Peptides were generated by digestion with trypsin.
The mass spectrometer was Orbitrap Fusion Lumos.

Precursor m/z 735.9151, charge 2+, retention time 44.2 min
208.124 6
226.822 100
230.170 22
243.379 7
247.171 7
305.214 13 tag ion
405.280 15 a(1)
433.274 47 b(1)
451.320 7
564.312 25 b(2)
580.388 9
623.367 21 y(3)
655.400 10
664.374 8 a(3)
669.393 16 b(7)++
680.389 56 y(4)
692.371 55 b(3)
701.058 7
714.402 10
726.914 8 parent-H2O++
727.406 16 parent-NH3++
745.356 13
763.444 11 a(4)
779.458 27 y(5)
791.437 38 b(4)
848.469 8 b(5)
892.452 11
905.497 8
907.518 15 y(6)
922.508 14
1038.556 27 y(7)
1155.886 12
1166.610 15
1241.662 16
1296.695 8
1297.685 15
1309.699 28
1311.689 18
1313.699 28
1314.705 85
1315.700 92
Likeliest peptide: (+304.21)-QMQVGGK(+304.21)D, confident, 99%
PTMs: a TMTpro tag on the N-terminus and a TMTpro tag on K7 | Error: -0.1 ppm | Matched intensity: 42% | Order taken from the database: G6-K7